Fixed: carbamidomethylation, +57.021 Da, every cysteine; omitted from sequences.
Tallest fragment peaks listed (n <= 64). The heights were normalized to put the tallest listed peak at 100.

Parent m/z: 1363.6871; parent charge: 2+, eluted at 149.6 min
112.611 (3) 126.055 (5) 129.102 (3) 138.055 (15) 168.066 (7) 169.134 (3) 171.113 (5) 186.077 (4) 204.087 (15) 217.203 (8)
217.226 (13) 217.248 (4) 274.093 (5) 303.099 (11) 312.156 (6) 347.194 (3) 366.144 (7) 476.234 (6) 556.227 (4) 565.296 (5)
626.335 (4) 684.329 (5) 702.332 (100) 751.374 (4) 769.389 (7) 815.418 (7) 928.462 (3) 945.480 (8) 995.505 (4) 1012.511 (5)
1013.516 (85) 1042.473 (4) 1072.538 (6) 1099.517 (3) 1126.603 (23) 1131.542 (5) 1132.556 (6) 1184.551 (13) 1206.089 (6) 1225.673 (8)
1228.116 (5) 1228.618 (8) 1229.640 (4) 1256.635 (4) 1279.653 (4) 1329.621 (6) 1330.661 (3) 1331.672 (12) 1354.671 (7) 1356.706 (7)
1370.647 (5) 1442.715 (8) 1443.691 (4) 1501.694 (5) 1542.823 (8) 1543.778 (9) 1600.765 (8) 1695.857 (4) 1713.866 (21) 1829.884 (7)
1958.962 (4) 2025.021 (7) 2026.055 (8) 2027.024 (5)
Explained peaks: 347.194 -> y3, 476.234 -> y4, 702.332 -> y6, 815.418 -> y7, 1013.516 -> y9, 1126.603 -> y10, 1225.673 -> y11, 1356.706 -> y12, 1542.823 -> y14, 1829.884 -> y17, 1072.538 -> y19^2, 1228.116 -> y22^2, 171.113 -> b2, 769.389 -> b7, 1012.511 -> b9, 1184.551 -> b11, 1370.647 -> b13, 1501.694 -> b14, 1600.765 -> b15, 1713.866 -> b16, 2025.021 -> b19, 129.102 -> y1-18, 684.329 -> y6-18, 995.505 -> y9-18, 565.296 -> b6-18, 751.374 -> b7-18, 1695.857 -> b16-18, 1354.671 -> parent-18^2, 312.156 -> internal PVD, 556.227 -> internal PEEEA, 626.335 -> internal PVDWK, 1228.618 -> y22^2 M+1
Candidate peptides: {"VATPVDWKDGDSVMVLPTIPEEEAK": 0.99}
Modifications: none | Elemental formula: C121H192N28O41S | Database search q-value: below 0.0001 | Protein match: Peroxiredoxin-6 (PRDX6, P30041) | Precursor neutral mass: 2725.360 Da

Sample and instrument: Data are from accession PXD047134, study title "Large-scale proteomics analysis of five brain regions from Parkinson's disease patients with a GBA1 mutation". Sample: Homo sapiens. Sample details: material: brain tissue; clinical group: idiopathic Parkinson's disease. The peptides come from proteins digested with trypsin. Fragmentation was carried out by HCD, with Q Exactive HF as the instrument.